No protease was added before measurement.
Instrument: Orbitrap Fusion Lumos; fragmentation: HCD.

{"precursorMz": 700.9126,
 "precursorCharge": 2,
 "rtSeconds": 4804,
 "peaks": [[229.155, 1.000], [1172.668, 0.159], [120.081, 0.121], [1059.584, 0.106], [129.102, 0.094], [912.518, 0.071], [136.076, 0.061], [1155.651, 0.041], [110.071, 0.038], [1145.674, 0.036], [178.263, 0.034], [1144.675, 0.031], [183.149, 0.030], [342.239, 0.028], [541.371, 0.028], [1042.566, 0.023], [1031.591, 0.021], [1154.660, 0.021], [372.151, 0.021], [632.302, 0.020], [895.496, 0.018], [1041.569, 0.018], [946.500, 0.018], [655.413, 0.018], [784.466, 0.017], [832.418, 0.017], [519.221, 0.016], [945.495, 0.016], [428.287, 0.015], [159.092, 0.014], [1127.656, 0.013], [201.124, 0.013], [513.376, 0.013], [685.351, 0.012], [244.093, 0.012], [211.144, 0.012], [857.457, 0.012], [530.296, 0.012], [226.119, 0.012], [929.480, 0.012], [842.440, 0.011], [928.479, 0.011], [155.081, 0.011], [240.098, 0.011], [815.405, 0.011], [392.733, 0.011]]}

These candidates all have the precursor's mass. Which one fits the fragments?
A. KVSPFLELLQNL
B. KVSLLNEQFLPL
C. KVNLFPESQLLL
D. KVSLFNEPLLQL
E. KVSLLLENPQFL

Option B.

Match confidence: 0.99
Peaks accounted for: 120.081: imm F; 201.124: internal SL; 211.144: b2-NH3; 229.155: y2; 244.093: internal NE; 342.239: y3; 372.151: internal NEQ; 392.733: b7++; 428.287: b4; 513.376: a5; 519.221: internal NEQF; 530.296: b9++; 541.371: b5; 655.413: b6; 842.440: y7-H2O; 895.496: b8-NH3; 912.518: b8; 1031.591: a9; 1041.569: b9-H2O; 1042.566: b9-NH3; 1059.584: b9; 1144.675: a10; 1145.674: a10 isotope; 1154.660: b10-H2O; 1155.651: b10-NH3; 1172.668: b10